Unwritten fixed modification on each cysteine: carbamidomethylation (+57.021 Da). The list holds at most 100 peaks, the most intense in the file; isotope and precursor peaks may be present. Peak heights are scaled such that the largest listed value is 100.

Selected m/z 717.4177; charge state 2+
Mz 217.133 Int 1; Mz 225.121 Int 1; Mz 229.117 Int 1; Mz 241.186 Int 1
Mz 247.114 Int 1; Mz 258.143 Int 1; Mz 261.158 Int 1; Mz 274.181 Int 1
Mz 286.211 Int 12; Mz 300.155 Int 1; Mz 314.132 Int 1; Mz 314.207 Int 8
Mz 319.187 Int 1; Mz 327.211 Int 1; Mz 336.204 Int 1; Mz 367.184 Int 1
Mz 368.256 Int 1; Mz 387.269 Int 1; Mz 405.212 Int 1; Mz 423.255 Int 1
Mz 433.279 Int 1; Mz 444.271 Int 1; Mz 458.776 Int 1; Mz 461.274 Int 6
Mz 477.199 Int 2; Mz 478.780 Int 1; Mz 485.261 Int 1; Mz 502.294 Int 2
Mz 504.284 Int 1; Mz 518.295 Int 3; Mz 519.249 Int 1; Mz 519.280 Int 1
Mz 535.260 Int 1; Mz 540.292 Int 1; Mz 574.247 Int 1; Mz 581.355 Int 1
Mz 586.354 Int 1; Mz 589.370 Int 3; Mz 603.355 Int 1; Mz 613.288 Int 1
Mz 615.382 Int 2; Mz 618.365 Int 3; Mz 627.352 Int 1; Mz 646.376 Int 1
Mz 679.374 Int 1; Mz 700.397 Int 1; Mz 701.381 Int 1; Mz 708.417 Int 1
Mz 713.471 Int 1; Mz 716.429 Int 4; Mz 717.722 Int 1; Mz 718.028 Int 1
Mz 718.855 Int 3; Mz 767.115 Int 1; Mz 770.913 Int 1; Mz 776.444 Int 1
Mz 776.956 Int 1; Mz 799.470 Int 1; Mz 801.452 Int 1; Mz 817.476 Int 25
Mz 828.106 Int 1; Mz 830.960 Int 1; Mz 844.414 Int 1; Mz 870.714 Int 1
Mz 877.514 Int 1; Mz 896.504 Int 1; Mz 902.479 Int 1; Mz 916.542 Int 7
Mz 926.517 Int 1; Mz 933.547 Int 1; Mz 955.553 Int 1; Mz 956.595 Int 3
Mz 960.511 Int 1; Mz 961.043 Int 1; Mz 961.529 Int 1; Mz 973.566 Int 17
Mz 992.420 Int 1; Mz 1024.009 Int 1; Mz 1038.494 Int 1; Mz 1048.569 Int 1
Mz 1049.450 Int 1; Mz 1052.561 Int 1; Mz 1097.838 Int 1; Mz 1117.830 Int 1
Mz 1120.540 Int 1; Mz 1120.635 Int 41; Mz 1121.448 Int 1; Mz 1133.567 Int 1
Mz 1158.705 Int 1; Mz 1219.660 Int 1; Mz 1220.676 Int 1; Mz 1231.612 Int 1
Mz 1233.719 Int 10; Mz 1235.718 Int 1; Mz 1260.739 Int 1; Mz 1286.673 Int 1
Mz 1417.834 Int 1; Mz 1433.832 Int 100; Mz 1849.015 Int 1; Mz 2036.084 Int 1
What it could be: {"K[Lactyl]IFGVTTLDIVR": "probable, 90%"}
Mods: lactylation on K1; Theoretical neutral mass: 1432.8290 Da; Mass error: -5.7 ppm; Share of listed intensity explained: 83%; Backbone bonds with an ion: 8 of 11; Protein match: Malate dehydrogenase, mitochondrial (Mdh2, P08249); Termini: one end was not made by the enzyme; Residues the ladder does not order: I10-R12
Annotation: 387.269 y3 | 502.294 y4 | 615.382 y5 | 817.476 y7 | 916.542 y8 | 458.776 y8 2+ | 973.566 y9 | 1120.635 y10 | 1233.719 y11 | 314.207 b2 | 461.274 b3 | 518.295 b4 | 799.470 y7-H2O | 955.553 y9-H2O | 700.397 b6-H2O | 701.381 b6-NH3 | 801.452 b7-H2O | 286.211 a2 | 433.279 a3 | 708.417 precursor-H2O 2+ | 1433.832 precursor | 229.117 int. LD | 258.143 int. GVT | 261.158 int. IF | 405.212 int. FGVT

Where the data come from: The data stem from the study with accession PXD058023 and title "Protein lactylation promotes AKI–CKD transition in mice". Taxonomy: Mus musculus. Recorded for this sample: material: kidney. The sample was digested using trypsin. Analysis was carried out on timsTOF Pro. Fragment m/z values are singly charged equivalents where a charge could be assigned, and as recorded otherwise.